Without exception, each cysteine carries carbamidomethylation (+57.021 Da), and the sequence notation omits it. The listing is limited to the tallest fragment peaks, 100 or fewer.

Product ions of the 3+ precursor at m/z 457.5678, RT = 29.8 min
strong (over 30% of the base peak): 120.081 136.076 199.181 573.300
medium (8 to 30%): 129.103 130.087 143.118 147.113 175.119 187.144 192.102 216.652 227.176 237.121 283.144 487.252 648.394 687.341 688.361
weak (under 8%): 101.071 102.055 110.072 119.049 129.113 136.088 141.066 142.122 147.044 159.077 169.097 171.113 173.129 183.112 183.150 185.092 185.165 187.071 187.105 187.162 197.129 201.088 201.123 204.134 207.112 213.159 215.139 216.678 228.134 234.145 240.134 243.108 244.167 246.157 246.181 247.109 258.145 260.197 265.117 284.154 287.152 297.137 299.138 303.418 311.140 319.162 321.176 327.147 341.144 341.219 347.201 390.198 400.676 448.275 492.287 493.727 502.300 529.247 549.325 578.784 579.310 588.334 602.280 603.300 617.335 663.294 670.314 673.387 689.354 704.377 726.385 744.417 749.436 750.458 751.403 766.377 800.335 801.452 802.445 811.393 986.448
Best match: TLVASVHENNMR
Assignment confidence: 0.70
Competing matches: something else, 0.30
Measured neutral mass: 1369.682 Da
Peak annotations: 102.055 = E immonium, 110.072 = H immonium, 129.113 = R immonium, 175.119 = y1, 187.144 = a2, 197.129 = b2-H2O, 215.139 = b2, 400.676 = y6^2, 493.727 = y8^2, 529.247 = y9^2, 578.784 = y10^2, 663.294 = y5, 986.448 = y8

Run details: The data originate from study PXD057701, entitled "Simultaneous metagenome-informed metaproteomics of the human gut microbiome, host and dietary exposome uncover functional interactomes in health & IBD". The study covers Homo sapiens and Mus musculus. Protease: trypsin. The spectra were recorded with HCD fragmentation.